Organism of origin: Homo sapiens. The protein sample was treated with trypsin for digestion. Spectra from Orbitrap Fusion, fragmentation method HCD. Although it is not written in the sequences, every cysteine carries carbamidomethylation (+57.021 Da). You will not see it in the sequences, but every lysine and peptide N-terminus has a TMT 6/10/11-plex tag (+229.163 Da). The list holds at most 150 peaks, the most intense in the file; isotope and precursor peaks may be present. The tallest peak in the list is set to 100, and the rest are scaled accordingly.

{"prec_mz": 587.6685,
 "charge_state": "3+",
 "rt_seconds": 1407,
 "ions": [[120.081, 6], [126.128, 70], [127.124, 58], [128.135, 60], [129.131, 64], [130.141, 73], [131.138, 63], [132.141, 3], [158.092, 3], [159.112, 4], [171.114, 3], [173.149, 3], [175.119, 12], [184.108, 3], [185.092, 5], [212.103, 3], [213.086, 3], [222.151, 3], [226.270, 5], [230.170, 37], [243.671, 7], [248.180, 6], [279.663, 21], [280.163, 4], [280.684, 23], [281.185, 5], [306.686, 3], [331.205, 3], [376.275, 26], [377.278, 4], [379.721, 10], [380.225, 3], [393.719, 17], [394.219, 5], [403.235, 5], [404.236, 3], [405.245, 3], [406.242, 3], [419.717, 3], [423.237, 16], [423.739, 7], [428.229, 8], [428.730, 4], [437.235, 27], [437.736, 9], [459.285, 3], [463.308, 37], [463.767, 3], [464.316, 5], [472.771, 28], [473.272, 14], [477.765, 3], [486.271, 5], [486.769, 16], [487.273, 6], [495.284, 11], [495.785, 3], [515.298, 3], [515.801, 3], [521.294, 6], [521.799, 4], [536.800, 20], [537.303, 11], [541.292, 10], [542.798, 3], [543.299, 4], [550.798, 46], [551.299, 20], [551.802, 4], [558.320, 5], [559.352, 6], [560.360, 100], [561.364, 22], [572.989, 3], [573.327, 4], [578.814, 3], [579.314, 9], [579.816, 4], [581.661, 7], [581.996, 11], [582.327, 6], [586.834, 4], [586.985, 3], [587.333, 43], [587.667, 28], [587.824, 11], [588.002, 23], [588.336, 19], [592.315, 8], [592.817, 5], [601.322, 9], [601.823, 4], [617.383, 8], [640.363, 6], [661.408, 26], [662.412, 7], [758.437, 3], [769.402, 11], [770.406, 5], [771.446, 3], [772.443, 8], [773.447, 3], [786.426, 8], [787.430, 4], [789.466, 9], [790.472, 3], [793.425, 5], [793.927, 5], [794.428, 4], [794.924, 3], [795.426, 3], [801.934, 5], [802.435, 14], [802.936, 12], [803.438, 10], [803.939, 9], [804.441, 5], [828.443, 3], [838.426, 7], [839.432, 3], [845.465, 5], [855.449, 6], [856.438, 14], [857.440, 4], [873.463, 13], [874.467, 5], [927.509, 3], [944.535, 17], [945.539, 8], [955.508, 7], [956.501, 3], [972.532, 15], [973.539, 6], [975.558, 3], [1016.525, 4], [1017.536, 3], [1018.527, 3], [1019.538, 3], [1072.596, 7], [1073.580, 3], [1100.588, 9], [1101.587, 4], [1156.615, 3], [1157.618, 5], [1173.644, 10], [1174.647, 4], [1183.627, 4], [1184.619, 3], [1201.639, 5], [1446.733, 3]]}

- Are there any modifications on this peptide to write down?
  No.

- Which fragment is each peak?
  126.128: reporter ion, 127.124: reporter ion, 128.135: reporter ion, 129.131: reporter ion, 130.141: reporter ion, 131.138: reporter ion, 132.141: reporter ion 13C, 185.092: internal PS, 222.151: b2 2+, 230.170: cleaved tag, 279.663: b3 2+, 280.163: b3 2+ 13C, 280.684: y3 2+, 281.185: y3 2+ 13C, 331.205: y4 2+, 376.275: y1, 377.278: y1 13C, 393.719: b5 2+, 394.219: b5 2+ 13C, 428.229: b6-H2O 2+, 428.730: b6-H2O 2+ 13C, 437.235: b6 2+, 437.736: b6 2+ 13C, 463.308: y2, 477.765: b7-H2O 2+, 486.769: b7 2+, 487.273: b7 2+ 13C, 541.292: b3-NH3, 550.798: b8 2+, 551.299: b8 2+ 13C, 551.802: b8 2+ 13C2, 558.320: b3, 560.360: y3, 561.364: y3 13C, 581.661: p-H2O 3+, 581.996: p-NH3 3+, 582.327: p-NH3 3+ 13C, 587.667: p 3+, 588.002: p 3+ 13C, 588.336: p 3+ 13C2, 592.315: b9-H2O 2+, 592.817: b9-H2O 2+ 13C, 601.322: b9 2+, 601.823: b9 2+ 13C, 640.363: b4-NH3, 661.408: y4, 662.412: y4 13C, 758.437: a5, 769.402: b5-NH3, 770.406: b5-NH3 13C, 772.443: y5-NH3, 773.447: y5-NH3 13C, 786.426: b5, 787.430: b5 13C, 789.466: y5, 790.472: y5 13C, 845.465: a6, 855.449: b6-H2O, 856.438: b6-NH3, 857.440: b6-NH3 13C, 873.463: b6, 874.467: b6 13C, 944.535: a7, 945.539: a7 13C, 955.508: b7-NH3, 972.532: b7, 973.539: b7 13C, 975.558: y7, 1072.596: a8, 1100.588: b8, 1101.587: b8 13C, 1173.644: a9, 1174.647: a9 13C, 1183.627: b9-H2O, 1201.639: b9

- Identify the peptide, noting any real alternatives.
  GRDVESVQTPSK
Conf.: confident

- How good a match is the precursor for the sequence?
  The computed m/z is 587.6684; the error is therefore +0.1 ppm.

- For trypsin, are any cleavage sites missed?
  1: after R2.

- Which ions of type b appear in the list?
  b2, b3, b5, b6, b7, b8 and b9.

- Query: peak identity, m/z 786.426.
  The peak at m/z 786.426 belongs to b5, i.e. the first 5 residues (GRDVE), charge 1+.